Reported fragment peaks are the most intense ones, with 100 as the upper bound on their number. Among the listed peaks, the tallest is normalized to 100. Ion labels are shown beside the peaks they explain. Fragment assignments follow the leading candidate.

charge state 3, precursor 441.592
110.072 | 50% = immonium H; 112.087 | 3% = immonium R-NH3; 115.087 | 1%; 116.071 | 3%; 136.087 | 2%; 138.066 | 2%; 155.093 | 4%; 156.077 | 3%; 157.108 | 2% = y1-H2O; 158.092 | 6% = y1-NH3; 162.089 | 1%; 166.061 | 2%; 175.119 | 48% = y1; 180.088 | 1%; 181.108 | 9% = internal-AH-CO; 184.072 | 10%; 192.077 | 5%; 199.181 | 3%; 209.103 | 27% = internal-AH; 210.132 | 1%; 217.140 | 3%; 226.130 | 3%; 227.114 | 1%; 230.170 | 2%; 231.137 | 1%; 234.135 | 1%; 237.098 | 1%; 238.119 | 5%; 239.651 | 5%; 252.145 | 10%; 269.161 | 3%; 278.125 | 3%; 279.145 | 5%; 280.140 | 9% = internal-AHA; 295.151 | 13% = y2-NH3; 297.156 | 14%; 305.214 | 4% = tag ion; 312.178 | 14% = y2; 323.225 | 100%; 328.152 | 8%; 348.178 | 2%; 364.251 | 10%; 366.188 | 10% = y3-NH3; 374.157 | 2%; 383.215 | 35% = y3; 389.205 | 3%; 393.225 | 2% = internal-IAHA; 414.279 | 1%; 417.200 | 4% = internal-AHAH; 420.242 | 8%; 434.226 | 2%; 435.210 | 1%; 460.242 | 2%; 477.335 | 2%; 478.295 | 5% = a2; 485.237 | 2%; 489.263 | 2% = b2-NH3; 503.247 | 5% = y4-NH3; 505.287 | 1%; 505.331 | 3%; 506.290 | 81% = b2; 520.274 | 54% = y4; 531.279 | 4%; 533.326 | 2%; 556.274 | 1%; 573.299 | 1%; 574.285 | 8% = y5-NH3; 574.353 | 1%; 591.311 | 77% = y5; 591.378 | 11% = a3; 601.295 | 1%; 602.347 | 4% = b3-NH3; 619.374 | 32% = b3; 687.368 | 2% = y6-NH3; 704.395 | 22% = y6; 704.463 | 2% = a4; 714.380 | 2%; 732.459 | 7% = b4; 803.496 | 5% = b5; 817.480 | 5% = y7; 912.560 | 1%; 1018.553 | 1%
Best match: [TMTpro]-NSLIAHAHR
ID confidence: 0.99
Bond coverage: 7 of 8
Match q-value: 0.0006
Neutral mass: 1321.754 Da
Cleavage: one end was not made by the enzyme

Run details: Organism: Homo sapiens. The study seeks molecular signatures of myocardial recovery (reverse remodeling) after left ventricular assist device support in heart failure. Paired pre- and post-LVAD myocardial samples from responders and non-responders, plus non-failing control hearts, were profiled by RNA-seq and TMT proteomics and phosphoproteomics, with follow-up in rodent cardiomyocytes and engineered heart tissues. Cleaved with trypsin. Instrument of acquisition: Q Exactive HF-X. Fragments with a clear isotope pattern were recalculated as singly charged ions.